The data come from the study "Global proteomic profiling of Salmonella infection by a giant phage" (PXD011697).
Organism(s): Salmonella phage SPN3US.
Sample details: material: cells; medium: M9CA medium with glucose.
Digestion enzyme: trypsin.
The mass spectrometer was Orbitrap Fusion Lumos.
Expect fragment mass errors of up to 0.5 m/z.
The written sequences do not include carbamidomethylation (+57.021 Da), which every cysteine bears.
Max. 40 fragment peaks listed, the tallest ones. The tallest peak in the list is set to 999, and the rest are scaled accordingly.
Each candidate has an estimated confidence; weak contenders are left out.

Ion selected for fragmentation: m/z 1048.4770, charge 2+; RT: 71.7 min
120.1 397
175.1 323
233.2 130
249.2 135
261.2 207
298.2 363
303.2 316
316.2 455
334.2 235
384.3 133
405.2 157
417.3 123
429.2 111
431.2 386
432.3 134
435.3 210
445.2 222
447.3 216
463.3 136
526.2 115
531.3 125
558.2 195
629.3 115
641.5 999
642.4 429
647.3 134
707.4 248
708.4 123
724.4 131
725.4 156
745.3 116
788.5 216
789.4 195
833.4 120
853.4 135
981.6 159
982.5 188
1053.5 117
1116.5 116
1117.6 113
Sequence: EADFLADAM[+15.9949]AQEM[+15.9949]PLQQR (prob. 99%)
Mods: oxidation on M9 and oxidation on M13
Formula: C87H138N24O32S2
Calculated mass: 2094.9350 Da
Precursor mass error: +2.1 ppm
Intensity explained: 62%
Bond coverage: 10 of 17
Precursor neutral mass: 2094.939 Da
Matched peaks: 175.1 = y1, 303.2 = y2, 431.2 = y3, 641.5 = y5, 788.5 = y6, 1116.5 = y9, 725.4 = y12^2+, 316.2 = b3, 463.3 = b4, 647.3 = b6, 833.4 = b8, 298.2 = b3-18, 445.2 = b4-18, 629.3 = b6-18, 745.3 = b7-17, 435.3 = a4, 120.1 = imm(F), 432.3 = y3 M+1, 642.4 = y5 M+1